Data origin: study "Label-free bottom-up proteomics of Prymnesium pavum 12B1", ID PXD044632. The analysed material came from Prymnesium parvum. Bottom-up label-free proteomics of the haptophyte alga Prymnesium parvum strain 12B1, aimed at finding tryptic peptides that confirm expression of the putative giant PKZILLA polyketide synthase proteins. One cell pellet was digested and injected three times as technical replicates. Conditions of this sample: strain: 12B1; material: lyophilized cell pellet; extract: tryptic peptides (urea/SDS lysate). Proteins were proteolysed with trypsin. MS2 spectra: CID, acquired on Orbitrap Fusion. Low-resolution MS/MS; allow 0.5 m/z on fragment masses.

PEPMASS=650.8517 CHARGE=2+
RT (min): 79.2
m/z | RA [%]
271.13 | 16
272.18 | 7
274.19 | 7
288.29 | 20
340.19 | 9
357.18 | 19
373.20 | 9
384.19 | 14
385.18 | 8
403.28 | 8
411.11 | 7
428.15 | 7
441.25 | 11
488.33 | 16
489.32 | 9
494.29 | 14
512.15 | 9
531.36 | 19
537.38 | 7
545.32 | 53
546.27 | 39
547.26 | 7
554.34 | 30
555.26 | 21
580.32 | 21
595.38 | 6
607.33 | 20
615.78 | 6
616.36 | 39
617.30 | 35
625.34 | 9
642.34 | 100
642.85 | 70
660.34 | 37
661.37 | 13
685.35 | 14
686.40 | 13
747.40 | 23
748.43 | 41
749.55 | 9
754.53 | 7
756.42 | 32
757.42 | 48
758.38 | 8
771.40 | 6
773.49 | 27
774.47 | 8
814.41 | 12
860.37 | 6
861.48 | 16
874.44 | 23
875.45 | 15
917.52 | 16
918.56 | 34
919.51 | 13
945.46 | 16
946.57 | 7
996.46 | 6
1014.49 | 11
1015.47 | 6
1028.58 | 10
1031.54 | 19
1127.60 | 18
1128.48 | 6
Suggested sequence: AAQLGLMAGDVVR
Probability: 99%
Could also be: none in contention
Modifications: none | Molecular formula: C55H97N17O17S | Calculated monoisotopic mass: 1299.6969 Da | Precursor error: -6.2 ppm | Cleavages seen: 9 of 12 | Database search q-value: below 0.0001 | Protein: Vesicle-fusing ATPase (AB1Y20_005178, A0AB34J5U5) | Protein's organism: Prymnesium parvum | Measured neutral mass: 1299.689 Da | Residues whose order the peaks leave open: A1-Q3, V12-R13
Assigned peaks:
- 271.13: b3
- 274.19: y2
- 373.20: y3
- 384.19: b4
- 441.25: b5
- 488.33: y4
- 537.38: b6-NH3
- 545.32: y5
- 554.34: b6
- 616.36: y6
- 642.34: precursor-H2O++
- 685.35: b7
- 747.40: y7
- 756.42: b8
- 860.37: y8
- 917.52: y9